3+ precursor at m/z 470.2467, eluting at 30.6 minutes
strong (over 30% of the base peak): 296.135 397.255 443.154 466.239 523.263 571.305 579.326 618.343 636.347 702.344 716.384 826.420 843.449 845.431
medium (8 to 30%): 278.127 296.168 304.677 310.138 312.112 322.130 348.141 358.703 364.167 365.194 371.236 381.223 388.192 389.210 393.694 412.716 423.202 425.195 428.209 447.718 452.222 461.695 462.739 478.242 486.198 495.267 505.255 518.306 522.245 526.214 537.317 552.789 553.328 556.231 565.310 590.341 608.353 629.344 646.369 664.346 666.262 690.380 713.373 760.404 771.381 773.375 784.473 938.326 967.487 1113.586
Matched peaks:
397.255 → y3
571.305 → y4
702.344 → y5
773.375 → y6
1113.586 → y9
296.135 → b3
523.263 → b5
636.347 → b6
278.127 → b3-H2O
505.255 → b5-H2O
618.343 → b6-H2O
495.267 → a5
608.353 → a6
365.194 → HLN internal
425.195 → C[Propionamide]HL internal
443.154 → MC[Propionamide]H internal
452.222 → SHLN internal
What it could be:
- ASHLNLAMC[Propionamide]HLK (0.99)
Modifications: propionamide on C9
Error: +4.8 ppm
Explained intensity: 39%
Bonds covered: 6 of 11
Source protein: Peptidyl-prolyl cis-trans isomerase FKBP4 (FKBP4, Q02790)
Protein positions: 320-331
Taxon: Homo sapiens

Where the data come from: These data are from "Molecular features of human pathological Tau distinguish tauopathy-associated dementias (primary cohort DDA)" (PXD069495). The sample is from Homo sapiens. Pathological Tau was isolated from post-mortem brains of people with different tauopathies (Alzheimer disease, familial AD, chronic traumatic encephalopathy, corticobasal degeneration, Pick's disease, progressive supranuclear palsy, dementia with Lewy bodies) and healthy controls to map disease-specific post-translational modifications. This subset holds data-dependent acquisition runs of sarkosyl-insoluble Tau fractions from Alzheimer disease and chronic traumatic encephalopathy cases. Recorded for this sample: material: cerebral cortex; clinical group: chronic traumatic encephalopathy; extract: sarkosyl-insoluble fraction. Protease for the digest: trypsin. Data were collected on timsTOF Pro.